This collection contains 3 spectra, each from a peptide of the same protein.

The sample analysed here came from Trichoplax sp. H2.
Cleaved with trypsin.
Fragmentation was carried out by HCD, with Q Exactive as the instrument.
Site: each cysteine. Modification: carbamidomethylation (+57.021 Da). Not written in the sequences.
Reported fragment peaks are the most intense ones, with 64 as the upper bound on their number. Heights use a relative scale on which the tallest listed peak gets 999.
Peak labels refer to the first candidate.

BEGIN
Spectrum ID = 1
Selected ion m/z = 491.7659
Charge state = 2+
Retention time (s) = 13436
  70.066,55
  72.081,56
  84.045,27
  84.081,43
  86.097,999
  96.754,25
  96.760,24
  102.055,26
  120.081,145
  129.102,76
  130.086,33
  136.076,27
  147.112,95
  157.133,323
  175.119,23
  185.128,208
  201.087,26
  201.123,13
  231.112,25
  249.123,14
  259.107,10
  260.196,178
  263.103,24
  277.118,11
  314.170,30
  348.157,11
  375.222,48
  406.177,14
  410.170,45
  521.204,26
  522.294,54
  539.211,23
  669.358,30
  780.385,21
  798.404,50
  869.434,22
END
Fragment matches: 147.112 -> y1+ +K | 260.196 -> y2+ +I | 375.222 -> y3+ +D | 522.294 -> y4+ +F | 669.358 -> y5+ +F | 798.404 -> y6+ +E | 869.434 -> y7+ +A | 185.128 -> b2+ +LA | 314.170 -> b3+ +E | 129.102 -> y1-H2O+ | 130.086 -> y1-NH3+ | 780.385 -> y6-H2O+ | 157.133 -> a2+ | 201.087 -> int AE | 249.123 -> int EF-CO | 259.107 -> int EF-H2O | 263.103 -> int FD | 277.118 -> int EF | 348.157 -> int AEF | 410.170 -> int FFD | 539.211 -> int EFFD | 84.045 -> Imm-E-H2O | 84.081 -> Imm-K-NH3 | 86.097 -> Imm-L/I | 102.055 -> Imm-E | 120.081 -> Imm-F
Proposed peptides:
  LAEFFDIK (very high, 99%)

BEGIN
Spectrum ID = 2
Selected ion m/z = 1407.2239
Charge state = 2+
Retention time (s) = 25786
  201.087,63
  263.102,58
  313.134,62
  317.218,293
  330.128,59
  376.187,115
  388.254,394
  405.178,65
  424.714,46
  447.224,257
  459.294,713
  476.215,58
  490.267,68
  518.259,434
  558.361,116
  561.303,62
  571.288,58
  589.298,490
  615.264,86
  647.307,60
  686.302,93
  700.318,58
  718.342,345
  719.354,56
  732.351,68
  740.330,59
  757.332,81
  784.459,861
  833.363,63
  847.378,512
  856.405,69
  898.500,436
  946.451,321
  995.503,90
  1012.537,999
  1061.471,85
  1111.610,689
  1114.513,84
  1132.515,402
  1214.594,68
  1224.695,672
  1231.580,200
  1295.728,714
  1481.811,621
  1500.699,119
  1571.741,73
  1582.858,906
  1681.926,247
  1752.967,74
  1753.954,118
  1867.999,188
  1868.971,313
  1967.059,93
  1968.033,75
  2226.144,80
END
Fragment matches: 317.218 -> y3+ +GLK | 388.254 -> y4+ +A | 459.294 -> y5+ +A | 558.361 -> y6+ +V | 784.459 -> y8+ +PE | 898.500 -> y9+ +N | 1012.537 -> y10+ +N | 1111.610 -> y11+ +V | 1224.695 -> y12+ +L | 1295.728 -> y13+ +A | 1481.811 -> y14+ +W | 1582.858 -> y15+ +T | 1681.926 -> y16+ +V | 1752.967 -> y17+ +A | 1867.999 -> y18+ +D | 1967.059 -> y19+ +V | 263.102 -> b2+ +DF | 376.187 -> b3+ +I | 447.224 -> b4+ +A | 518.259 -> b5+ +A | 589.298 -> b6+ +A | 718.342 -> b7+ +E | 847.378 -> b8+ +E | 946.451 -> b9+ +V | 1061.471 -> b10+ +D | 1132.515 -> b11+ +A | 1231.580 -> b12+ +V | 995.503 -> y10-NH3+ | 571.288 -> b6-H2O+ | 1114.513 -> b11-H2O+ | 1500.699 -> b14-H2O+ | 1571.741 -> b15-H2O+ | 490.267 -> a5+ | 561.303 -> a6+ | 201.087 -> int AE | 330.128 -> int AEE
Proposed peptides:
  DFIAAAEEVDAVTWALVNNPEVAAGLK (very high, 99%)

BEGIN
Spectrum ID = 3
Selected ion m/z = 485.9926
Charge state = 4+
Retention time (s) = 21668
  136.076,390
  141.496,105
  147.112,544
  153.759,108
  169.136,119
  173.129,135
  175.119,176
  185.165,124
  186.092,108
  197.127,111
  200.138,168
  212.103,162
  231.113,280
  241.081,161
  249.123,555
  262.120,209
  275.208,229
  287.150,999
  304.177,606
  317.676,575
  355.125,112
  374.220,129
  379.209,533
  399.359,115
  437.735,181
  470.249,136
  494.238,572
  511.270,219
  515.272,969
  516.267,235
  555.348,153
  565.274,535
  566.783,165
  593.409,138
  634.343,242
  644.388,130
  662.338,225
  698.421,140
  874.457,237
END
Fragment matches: 147.112 -> y1+ +K | 275.208 -> y2+ +K | 874.457 -> y7+ | 437.735 -> y7++ | 511.270 -> y8++ +F | 304.177 -> b2+ +FR | 515.272 -> b4+ +PN | 662.338 -> b5+ +F | 566.783 -> y9-H2O++ | 287.150 -> b2-NH3+ | 634.343 -> a5+
Proposed peptides:
  FRPNFEEFNEENLKK (very high, 99%)

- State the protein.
  Protein disulfide-isomerase (TRIADDRAFT_52862, B3RMN2, Trichoplax adhaerens).

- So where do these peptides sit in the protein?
  DFIAAAEEVDAVTWALVNNPEVAAGLK (152-178), LAEFFDIK (282-289), FRPNFEEFNEENLKK (309-323).

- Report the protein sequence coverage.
  50 of its 491 residues (10%).